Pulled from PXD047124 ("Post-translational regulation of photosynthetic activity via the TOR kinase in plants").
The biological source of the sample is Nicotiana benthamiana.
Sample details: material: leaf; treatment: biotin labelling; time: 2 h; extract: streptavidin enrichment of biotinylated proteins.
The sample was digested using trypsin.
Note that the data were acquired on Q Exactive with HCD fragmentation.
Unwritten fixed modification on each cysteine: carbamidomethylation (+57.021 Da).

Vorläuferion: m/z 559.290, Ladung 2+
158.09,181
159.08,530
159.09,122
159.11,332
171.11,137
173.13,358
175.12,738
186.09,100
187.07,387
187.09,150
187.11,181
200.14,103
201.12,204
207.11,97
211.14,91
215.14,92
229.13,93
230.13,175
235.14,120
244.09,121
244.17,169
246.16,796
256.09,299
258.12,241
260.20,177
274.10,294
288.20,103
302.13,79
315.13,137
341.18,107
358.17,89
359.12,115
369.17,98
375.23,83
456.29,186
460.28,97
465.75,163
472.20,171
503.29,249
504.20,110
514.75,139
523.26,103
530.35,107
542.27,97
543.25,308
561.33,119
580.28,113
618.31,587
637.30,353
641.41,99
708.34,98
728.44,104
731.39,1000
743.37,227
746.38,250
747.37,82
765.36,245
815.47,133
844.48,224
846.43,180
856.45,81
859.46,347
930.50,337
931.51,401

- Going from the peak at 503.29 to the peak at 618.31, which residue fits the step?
  Subtraction gives 115.02, which matches the residue mass of aspartate (D) (115.03).

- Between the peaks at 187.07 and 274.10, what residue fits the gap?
  Gap: 87.03 | Match: serine (S) | Residue mass: 87.03

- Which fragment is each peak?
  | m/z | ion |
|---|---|
| 260.20 | y2 |
| 375.23 | y3 |
| 503.29 | y4 |
| 618.31 | y5 |
| 731.39 | y6 |
| 844.48 | y7 |
| 931.51 | y8 |
| 187.07 | b2 |
| 274.10 | b3 |
| 743.37 | b7 |
| 256.09 | b3-H2O |
| 369.17 | b4-H2O |
| 159.08 | a2 |
| 359.12 | internal-DQD |
| 472.20 | internal-IDQD |

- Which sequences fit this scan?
  DASIIDQDLK (firm)

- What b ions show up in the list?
  b2, b3 and b7.

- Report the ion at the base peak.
  Ion: y6. m/z: 731.39. Corresponds to the last 6 residues (IDQDLK), charge 1+.

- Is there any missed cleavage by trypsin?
  None.